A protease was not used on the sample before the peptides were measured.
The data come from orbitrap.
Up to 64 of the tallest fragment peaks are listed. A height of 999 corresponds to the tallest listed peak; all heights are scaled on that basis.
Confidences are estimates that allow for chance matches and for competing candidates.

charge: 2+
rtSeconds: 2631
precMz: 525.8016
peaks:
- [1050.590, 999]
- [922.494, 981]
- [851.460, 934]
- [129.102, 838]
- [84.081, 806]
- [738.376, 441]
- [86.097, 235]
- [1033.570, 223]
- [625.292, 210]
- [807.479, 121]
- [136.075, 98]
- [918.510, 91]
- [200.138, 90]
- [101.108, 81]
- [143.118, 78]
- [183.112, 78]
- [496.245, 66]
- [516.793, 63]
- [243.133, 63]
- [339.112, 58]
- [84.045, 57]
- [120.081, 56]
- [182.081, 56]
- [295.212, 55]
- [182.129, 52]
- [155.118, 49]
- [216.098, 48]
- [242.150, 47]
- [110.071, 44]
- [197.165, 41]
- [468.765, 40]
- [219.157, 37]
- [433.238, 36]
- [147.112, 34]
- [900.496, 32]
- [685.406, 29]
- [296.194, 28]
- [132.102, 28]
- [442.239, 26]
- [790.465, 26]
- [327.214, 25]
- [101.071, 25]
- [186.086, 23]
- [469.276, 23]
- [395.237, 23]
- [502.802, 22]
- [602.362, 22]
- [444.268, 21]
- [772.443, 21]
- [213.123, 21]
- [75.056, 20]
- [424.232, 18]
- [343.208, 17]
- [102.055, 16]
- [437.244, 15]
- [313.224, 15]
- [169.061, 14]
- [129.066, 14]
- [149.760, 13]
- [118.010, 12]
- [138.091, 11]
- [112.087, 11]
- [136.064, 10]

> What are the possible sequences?
KALLERTGY
How sure: secure, 99%

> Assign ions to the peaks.
m/z 84.045: Imm-E-H2O
m/z 84.081: Imm-K-NH3
m/z 86.097: Imm-L/I
m/z 101.108: a1
m/z 102.055: Imm-E
m/z 112.087: Imm-R-NH3
m/z 136.075: Imm-Y
m/z 182.081: y1
m/z 182.129: b2-H2O
m/z 183.112: b2-NH3
m/z 200.138: b2
m/z 243.133: int LE
m/z 295.212: b3-H2O
m/z 296.194: b3-NH3
m/z 313.224: b3
m/z 496.245: y4
m/z 516.793: prec-H2O 2+
m/z 625.292: y5
m/z 738.376: y6
m/z 851.460: y7
m/z 922.494: y8
m/z 1050.590: prec

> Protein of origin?
Heterogeneous nuclear ribonucleoprotein Q (SYNCRIP, O60506), residues 125 to 133 (not unique: other genes encoding it, 1).

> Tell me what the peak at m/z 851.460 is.
You are looking at y7 at m/z 851.460, which corresponds to the last 7 residues (LLERTGY), charge 1+.

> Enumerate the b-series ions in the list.
b2 and b3.